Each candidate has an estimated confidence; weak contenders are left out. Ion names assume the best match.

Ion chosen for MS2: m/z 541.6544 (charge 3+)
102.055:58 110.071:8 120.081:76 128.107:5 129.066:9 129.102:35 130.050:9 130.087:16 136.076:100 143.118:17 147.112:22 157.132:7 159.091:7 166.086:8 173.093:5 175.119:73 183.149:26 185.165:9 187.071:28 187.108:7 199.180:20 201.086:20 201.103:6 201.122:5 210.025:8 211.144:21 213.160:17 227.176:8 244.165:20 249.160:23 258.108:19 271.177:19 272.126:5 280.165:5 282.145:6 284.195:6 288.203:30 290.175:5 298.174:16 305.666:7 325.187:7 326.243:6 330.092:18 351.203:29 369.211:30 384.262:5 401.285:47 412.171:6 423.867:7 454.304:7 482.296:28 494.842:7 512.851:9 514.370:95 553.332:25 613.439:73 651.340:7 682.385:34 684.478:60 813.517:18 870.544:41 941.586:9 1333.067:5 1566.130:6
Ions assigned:
y1: 175.119
y2: 288.203
y3: 401.285
y4: 514.370
y5: 613.439
y6: 684.478
y7: 813.517
y8: 870.544
y9: 941.586
b2: 211.144
b3: 298.174
b4: 369.211
b5: 482.296
b6: 553.332
b7: 682.385
y2-NH3: 271.177
y3-NH3: 384.262
b3-H2O: 280.165
b4-H2O: 351.203
a2: 183.149
a5: 454.304
internal-AG: 129.066
internal-AE-CO: 173.093
internal-VL-CO: 185.165
internal-GE: 187.071
internal-LL-CO: 199.180
internal-AE: 201.086
internal-LS: 201.122
internal-VL: 213.160
internal-LL: 227.176
internal-EAG: 258.108
internal-AEA: 272.126
internal-AVL: 284.195
internal-VLL: 326.243
immonium E: 102.055
Possible sequences:
#1 PLSALAEAGEAVLLLR (99%)
Formula: C73H127N19O22 | Calculated mass: 1621.9403 Da | Precursor error: +0.7 ppm | Share of listed intensity explained: 66% | Precursor neutral mass: 1621.941 Da | Order not fixed by the main ion series: P1-L2

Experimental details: Sample species: Homo sapiens. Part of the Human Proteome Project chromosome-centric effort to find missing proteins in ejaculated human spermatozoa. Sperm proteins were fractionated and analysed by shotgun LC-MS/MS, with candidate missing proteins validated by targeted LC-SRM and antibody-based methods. The sample: material: ejaculated spermatozoa. The peptides come from proteins digested with trypsin. MS/MS fragmentation: HCD.